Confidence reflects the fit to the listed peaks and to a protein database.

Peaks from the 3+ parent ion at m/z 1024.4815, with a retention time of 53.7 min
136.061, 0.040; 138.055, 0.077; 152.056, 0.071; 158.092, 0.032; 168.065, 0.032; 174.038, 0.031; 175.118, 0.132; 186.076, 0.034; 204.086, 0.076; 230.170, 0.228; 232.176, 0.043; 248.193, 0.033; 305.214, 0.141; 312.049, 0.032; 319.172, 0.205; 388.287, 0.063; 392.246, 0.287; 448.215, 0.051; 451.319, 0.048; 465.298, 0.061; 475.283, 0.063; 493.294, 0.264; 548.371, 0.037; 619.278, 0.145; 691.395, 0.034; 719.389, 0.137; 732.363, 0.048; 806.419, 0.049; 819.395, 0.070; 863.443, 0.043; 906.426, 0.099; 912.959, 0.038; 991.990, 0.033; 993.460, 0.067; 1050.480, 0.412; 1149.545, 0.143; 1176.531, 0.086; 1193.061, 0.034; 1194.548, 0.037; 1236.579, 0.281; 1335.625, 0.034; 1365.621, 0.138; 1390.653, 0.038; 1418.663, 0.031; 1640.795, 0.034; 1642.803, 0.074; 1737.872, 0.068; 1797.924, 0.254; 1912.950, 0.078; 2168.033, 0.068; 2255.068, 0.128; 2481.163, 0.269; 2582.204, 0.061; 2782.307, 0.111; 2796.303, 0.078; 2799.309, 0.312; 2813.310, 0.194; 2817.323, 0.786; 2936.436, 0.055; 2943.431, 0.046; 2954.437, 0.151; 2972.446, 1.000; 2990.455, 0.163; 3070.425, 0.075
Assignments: y1 = 175.118; y3 = 319.172; y4 = 448.215; y6 = 619.278; y7 = 732.363; y8 = 819.395; y9 = 906.426; y10 = 993.460; y11 = 1050.480; y12 = 1149.545; y13 = 1236.579; y14 = 1365.621; y15 = 1797.924; y16 = 1912.950; b1 = 392.246; b2 = 493.294; b4 = 719.389; b5 = 806.419; b6 = 863.443; y1-NH3 = 158.092; y19-H3PO4 = 2168.033; y20-H3PO4 = 2255.068; y22-H3PO4 = 2481.163; y23-H3PO4 = 2582.204; b2-H2O = 475.283; b9-H3PO4 = 1176.531; b11-H3PO4 = 1737.872; b12-H3PO4^2 = 912.959; a2 = 465.298; a4 = 691.395; tag ion = 305.214
Assignment: (tmtpro)-STPESGES(ph)DK(tmtpro)ESVGSSSLGNEGSR
Probability correct: 99%
Modified residues: a TMTpro tag on the N-terminus, phosphorylation on S8 and a TMTpro tag on K10 | Molecular formula: C108[13C]14H202N31[15N]4O54P | Precursor error: +0.1 ppm | Explained intensity: 49% | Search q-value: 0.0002 | Source protein: OTU domain-containing protein 7B (Otud7b, B2RUR8) | Location: 460-483 | Taxon: Mus musculus | Observed mass: 3070.423 Da | Order not shown by the fragments: P3-E4, E7-S8, G19-N20, G22-S23

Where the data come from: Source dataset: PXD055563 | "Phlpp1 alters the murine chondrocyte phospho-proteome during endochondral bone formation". Biological source: Mus musculus. Experimental condition: material: chondrocytes; extract: phosphopeptide enriched (Fe-NTA); fraction: 09. Digestion was done with trypsin. These spectra were measured on Orbitrap Fusion Lumos.